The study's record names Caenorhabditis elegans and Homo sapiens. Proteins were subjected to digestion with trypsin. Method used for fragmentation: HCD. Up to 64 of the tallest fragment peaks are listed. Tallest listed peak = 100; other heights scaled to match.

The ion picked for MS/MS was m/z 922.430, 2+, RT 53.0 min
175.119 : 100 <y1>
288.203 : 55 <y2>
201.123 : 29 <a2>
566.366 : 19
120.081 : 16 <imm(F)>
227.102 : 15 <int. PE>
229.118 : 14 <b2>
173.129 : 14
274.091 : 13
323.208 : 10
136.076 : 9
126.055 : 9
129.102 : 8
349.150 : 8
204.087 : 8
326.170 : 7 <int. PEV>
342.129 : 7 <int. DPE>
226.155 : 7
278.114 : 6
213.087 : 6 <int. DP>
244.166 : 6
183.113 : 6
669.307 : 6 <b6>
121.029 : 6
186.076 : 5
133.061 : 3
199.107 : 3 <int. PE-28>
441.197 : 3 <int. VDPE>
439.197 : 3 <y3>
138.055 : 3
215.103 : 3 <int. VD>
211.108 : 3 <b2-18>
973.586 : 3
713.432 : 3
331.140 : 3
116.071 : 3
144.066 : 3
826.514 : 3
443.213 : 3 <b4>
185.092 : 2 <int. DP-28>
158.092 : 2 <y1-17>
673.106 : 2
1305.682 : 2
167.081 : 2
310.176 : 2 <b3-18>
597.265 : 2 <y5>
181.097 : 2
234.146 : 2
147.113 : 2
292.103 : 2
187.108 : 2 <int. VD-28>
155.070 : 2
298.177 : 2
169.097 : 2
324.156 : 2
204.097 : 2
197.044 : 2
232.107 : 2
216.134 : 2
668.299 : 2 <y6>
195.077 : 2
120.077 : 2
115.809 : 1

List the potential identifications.
#1 EVVDPEVFFNATGC(+47.98)LR (90%)

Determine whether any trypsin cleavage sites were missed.
Count: 0.